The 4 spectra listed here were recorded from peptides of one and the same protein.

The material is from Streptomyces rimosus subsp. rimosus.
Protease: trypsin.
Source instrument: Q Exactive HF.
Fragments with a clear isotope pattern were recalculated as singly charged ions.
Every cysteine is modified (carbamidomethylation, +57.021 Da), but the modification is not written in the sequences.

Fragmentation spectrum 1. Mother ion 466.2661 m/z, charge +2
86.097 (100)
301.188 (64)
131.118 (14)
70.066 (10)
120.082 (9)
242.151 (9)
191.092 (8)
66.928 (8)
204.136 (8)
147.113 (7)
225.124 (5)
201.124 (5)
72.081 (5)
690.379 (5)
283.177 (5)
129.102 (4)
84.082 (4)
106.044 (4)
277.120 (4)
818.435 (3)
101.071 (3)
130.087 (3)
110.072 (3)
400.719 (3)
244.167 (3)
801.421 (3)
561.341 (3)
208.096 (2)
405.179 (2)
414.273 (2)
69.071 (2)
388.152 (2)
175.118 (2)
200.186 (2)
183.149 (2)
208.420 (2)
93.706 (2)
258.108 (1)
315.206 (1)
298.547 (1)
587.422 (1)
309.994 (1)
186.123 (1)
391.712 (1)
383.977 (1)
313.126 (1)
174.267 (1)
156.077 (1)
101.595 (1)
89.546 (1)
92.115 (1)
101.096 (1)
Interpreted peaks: 70.07 = imm. P | 84.08 = imm. K-NH3 | 86.10 = imm. L/I | 101.07 = imm. Q | 120.08 = imm. F | 129.10 = y1-H2O | 130.09 = y1-NH3 | 147.11 = y1 | 186.12 = y2-H2O | 204.14 = y2 | 225.12 = b2-NH3 | 242.15 = b2 | 258.11 = int QE | 277.12 = int EF | 283.18 = y3-H2O | 301.19 = y3 | 400.72 = y7-H2O++ | 405.18 = int QEF | 414.27 = y4 | 561.34 = y5 | 690.38 = y6 | 801.42 = y7-NH3 | 818.44 = y7
Putative peptide: IQEFLPGK
Assignment confidence: 99%

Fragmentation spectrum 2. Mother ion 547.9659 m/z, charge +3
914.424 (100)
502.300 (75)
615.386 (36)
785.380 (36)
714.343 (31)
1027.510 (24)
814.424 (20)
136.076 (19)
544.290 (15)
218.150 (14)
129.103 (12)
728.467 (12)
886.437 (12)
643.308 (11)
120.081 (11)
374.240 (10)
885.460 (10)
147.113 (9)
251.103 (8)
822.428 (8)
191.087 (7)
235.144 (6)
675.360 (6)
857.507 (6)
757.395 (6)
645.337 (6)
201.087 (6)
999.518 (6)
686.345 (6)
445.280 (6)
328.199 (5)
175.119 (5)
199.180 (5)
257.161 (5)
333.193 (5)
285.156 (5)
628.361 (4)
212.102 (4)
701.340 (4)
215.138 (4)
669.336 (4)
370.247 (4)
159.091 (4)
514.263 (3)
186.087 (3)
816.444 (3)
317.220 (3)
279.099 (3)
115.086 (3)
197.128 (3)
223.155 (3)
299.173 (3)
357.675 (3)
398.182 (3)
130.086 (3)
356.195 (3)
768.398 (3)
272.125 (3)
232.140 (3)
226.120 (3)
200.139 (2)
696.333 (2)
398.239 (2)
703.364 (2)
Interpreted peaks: 129.10 = y1-H2O | 130.09 = y1-NH3 | 147.11 = y1 | 186.09 = int GAG | 200.14 = y2-H2O | 201.09 = int EA | 218.15 = y2 | 272.13 = int EAA | 285.16 = int GAGV | 299.17 = int LGAG | 317.22 = y3 | 357.68 = b6++ | 374.24 = y4 | 445.28 = y5 | 502.30 = y6 | 514.26 = b4 | 615.39 = y7 | 643.31 = b5 | 686.35 = a6 | 696.33 = b6-H2O | 714.34 = b6 | 728.47 = y8 | 785.38 = b7 | 857.51 = y9 | 914.42 = b8 | 999.52 = a9 | 1027.51 = b9
Putative peptide: ERVEEAAELLGAGVAK
Assignment confidence: 99%

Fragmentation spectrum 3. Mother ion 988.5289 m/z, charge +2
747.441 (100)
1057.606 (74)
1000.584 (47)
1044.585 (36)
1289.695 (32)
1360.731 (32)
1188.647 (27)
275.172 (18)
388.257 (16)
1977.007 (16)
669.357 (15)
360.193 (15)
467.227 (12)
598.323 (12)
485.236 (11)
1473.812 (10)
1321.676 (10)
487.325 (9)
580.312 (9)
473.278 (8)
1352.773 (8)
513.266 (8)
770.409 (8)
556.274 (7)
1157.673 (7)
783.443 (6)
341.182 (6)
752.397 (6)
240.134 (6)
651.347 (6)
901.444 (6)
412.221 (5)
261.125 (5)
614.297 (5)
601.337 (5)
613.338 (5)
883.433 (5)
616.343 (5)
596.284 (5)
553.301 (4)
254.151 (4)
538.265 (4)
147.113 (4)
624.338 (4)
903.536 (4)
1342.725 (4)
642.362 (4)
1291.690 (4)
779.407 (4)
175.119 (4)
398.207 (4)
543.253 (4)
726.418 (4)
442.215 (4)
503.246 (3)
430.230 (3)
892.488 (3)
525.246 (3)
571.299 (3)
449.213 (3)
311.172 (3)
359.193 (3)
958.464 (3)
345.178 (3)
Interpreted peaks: 147.11 = y1 | 240.13 = b3-H2O | 254.15 = int PGV | 261.13 = int PY | 275.17 = y3 | 311.17 = int GPGV | 345.18 = b4 | 359.19 = int LSGT | 360.19 = int VPY | 388.26 = y4 | 473.28 = int PYVI | 485.24 = b6-H2O | 487.33 = y5 | 503.25 = b6 | 598.32 = b7-H2O | 601.34 = int PYVIGA | 613.34 = int PGVPYV | 669.36 = b8-H2O | 747.44 = y7 | 770.41 = b9-H2O | 901.44 = b10-H2O | 903.54 = y9 | 958.46 = b11-H2O | 1000.58 = y10 | 1057.61 = y11 | 1188.65 = y12 | 1289.70 = y13 | 1342.73 = y14-H2O | 1360.73 = y14 | 1473.81 = y15
Putative peptide: GSLSGTLATMGPGVPYVIGAK
Assignment confidence: 99%

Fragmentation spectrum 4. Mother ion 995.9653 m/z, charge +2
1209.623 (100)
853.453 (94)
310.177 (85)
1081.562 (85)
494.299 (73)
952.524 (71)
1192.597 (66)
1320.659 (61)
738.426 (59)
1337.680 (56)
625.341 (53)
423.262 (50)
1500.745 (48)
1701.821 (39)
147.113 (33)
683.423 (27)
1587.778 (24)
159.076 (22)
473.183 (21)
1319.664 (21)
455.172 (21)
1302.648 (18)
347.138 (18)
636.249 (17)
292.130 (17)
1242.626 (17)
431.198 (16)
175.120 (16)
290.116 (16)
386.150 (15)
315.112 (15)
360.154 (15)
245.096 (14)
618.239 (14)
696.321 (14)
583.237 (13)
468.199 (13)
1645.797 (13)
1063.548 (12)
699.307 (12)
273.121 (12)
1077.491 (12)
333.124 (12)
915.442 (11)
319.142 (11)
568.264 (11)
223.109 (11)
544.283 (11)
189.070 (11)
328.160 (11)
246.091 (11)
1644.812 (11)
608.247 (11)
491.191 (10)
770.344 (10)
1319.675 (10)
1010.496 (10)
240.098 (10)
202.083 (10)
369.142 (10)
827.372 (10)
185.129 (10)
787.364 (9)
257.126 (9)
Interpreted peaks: 147.11 = y1 | 159.08 = b2 | 185.13 = int AL | 189.07 = int MG | 202.08 = int GGS | 246.09 = int MGG | 257.13 = int QQ | 290.12 = b3 | 292.13 = int YQ | 310.18 = y2 | 319.14 = a4 | 333.12 = int MGGS | 347.14 = b4 | 386.15 = b5-H2O | 423.26 = y3 | 431.20 = int DLMA | 473.18 = b6-H2O | 491.19 = b6 | 494.30 = y4 | 625.34 = y5 | 636.25 = b7-H2O | 738.43 = y6 | 853.45 = y7 | 952.52 = y8 | 1063.55 = y9-H2O | 1081.56 = y9 | 1192.60 = y10-NH3 | 1209.62 = y10 | 1319.66 = y11-H2O | 1320.66 = y11-NH3 | 1337.68 = y11 | 1500.75 = y12 | 1587.78 = y13 | 1644.81 = y14 | 1701.82 = y15
Putative peptide: SAMGGSYQQEVDLMALYK
Assignment confidence: 99%

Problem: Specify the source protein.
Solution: Thiamine pyrophosphate-containing protein YdaP (ydaP, A0ABY3YWH3).

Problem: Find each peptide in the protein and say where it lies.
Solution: SAMGGSYQQEVDLMALYK (106-123), ERVEEAAELLGAGVAK (224-239), GSLSGTLATMGPGVPYVIGAK (408-428), IQEFLPGK (587-594).

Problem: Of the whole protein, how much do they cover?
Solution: A total of 63 of 601 residues (10%).